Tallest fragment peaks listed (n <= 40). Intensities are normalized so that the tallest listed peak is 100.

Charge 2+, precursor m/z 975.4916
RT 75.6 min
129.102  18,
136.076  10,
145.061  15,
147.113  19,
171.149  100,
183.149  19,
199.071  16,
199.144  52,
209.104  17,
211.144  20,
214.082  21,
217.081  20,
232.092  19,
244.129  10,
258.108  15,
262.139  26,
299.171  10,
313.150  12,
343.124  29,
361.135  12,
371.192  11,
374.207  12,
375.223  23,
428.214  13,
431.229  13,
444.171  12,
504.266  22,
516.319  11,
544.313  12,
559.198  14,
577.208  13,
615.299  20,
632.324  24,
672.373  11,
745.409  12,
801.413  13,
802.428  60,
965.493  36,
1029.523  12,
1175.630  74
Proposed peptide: VVSGSETDPLYGLQELDK
Conf.: 99%
Modifications: none
Monoisotopic mass: 1948.9630 Da
Bond coverage: 10 of 17
Protein's organism: Treponema denticola
Order not fixed by the main ion series: S3-D8, P9-L10
Explained peaks:
- 171.149: a2
- 1175.630: y10
- 802.428: y7
- 199.144: b2
- 965.493: y8
- 262.139: y2
- 632.324: y5
- 375.223: y3
- 504.266: y4
- 214.082: SGS-18 internal
- 211.144: PL internal
- 615.299: y5-17
- 217.081: SE internal
- 232.092: SGS internal
- 183.149: PL-28 internal
- 147.113: y1
- 129.102: y1-18
- 199.071: SE-18 internal
- 258.108: QE internal
- 145.061: SG internal
- 428.214: GLQE internal
- 431.229: PLYG internal
- 361.135: SGSE internal
- 544.313: PLYGL internal
- 374.207: PLY internal
- 745.409: y6
- 371.192: LQE internal
- 672.373: PLYGLQ internal
- 244.129: y2-18
- 136.076: imm(Y)
- 299.171: GLQ internal

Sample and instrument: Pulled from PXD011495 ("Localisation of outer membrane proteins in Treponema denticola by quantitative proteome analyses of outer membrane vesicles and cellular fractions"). The sample originates from Treponema denticola ATCC 35405. Experimental condition: strain: ATCC 35405. The digest was prepared with trypsin. MS used: Q Exactive.